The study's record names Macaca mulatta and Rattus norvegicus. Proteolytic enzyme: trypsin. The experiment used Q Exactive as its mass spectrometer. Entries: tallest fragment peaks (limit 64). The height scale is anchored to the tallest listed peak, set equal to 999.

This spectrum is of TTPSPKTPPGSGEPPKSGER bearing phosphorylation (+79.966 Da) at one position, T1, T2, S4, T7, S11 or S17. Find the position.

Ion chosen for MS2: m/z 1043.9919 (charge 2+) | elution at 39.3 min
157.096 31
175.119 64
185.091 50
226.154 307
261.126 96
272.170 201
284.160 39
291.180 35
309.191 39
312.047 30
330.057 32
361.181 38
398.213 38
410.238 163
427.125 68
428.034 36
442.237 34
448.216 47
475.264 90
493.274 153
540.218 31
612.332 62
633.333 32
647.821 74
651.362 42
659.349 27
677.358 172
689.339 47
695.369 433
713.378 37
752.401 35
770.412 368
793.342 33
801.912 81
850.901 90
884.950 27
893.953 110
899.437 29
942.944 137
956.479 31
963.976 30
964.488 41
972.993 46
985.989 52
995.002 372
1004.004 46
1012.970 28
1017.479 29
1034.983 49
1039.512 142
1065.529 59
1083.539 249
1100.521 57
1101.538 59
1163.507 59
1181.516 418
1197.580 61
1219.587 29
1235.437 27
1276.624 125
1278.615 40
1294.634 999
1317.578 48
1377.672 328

Localized to T7: TTPSPKT(ph)PPGSGEPPKSGER. The signal assigned to b6 at 612.332 and y16++ at 850.901 is compatible with T7 and not with S4. For y13++ at 647.821, y12 at 1197.580 and y13 at 1294.634, T7 gives a match and placement on S11 gives none. The ion evidence from b6 at 612.332, y16++ at 850.901 and y18++ at 942.944 matches a modified T7 and not a modification on T2.

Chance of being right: 99%
Fragment annotation: 175.119 [y1], 361.181 [y3], 448.216 [y4], 770.412 [y7], 956.479 [y9], 1100.521 [y11], 1197.580 [y12], 1294.634 [y13], 647.821 [y13++], 850.901 [y16++], 942.944 [y18++], 612.332 [b6], 793.342 [b7], 1317.578 [b13], 752.401 [y7-H2O], 1276.624 [y13-H2O], 1377.672 [y14-H3PO4], 689.339 [y14-H3PO4++], 801.912 [y16-H3PO4++], 893.953 [y18-H3PO4++], 185.091 [b2-H2O], 695.369 [b7-H3PO4], 1219.587 [b13-H3PO4], 995.002 [precursor-H3PO4++], 1034.983 [precursor-H2O++], 226.154 [int(PK)], 410.238 [int(PSPK)]